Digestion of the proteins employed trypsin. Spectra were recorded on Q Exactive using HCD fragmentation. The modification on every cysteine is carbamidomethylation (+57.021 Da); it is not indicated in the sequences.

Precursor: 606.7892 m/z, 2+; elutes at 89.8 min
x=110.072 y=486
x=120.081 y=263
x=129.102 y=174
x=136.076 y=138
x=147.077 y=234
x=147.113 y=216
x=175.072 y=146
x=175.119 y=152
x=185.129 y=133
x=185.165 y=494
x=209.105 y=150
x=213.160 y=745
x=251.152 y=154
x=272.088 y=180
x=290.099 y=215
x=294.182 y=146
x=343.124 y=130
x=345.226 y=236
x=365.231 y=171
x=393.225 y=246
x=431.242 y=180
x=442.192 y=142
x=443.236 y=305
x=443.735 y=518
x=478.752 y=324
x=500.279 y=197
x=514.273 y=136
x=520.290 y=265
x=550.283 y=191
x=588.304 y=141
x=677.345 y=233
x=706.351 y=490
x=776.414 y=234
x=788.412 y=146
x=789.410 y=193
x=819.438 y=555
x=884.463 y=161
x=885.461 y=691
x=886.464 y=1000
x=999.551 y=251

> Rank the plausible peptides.
SSDFVM[Oxidation]VHFK
Certainty: 0.99

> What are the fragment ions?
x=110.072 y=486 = imm(H)
x=120.081 y=263 = imm(F)
x=129.102 y=174 = y1-18
x=136.076 y=138 = ?
x=147.077 y=234 = a2
x=147.113 y=216 = y1
x=175.072 y=146 = b2
x=175.119 y=152 = ?
x=185.129 y=133 = ?
x=185.165 y=494 = ?
x=209.105 y=150 = ?
x=213.160 y=745 = ?
x=251.152 y=154 = ?
x=272.088 y=180 = b3-18
x=290.099 y=215 = b3
x=294.182 y=146 = y2
x=343.124 y=130 = ?
x=345.226 y=236 = ?
x=365.231 y=171 = ?
x=393.225 y=246 = ?
x=431.242 y=180 = y3
x=442.192 y=142 = ?
x=443.236 y=305 = ?
x=443.735 y=518 = ?
x=478.752 y=324 = ?
x=500.279 y=197 = ?
x=514.273 y=136 = ?
x=520.290 y=265 = ?
x=550.283 y=191 = ?
x=588.304 y=141 = ?
x=677.345 y=233 = y5
x=706.351 y=490 = ?
x=776.414 y=234 = y6
x=788.412 y=146 = ?
x=789.410 y=193 = ?
x=819.438 y=555 = ?
x=884.463 y=161 = ?
x=885.461 y=691 = ?
x=886.464 y=1000 = ?
x=999.551 y=251 = ?
Further peaks fit a co-eluting peptide: IAAHLADFTPR (2+), giving y1 175.119, b2 185.129, b4 393.225, y4 520.290, y6 706.351, y7 819.438